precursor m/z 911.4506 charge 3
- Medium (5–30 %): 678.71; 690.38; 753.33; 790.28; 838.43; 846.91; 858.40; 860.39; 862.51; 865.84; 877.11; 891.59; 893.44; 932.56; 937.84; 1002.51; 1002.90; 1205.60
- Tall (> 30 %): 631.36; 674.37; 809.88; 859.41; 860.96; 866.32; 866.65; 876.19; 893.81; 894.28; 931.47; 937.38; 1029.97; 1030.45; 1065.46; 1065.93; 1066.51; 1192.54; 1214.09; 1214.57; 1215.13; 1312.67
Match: [TMTpro]-FAEEFATSWDELAADAAESVLR
Reliability: low, 60%
Competing matches: -
Observed mass: 2731.330 Da
Assigned peaks:
674.37	y6
753.33	a4
858.40	y16-H2O(2+)
866.32	b12(2+)
931.47	y9
932.56	y9 M+1
937.38	b14(2+)
1002.51	y10
1029.97	b16(2+)
1065.93	b17(2+)
1214.09	b20-H2O(2+)

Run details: Source species: Streptomyces formicae. The peptides result from digestion with trypsin. These are CID spectra acquired on Orbitrap Eclipse. MS2 resolution: low (0.5 m/z tolerance).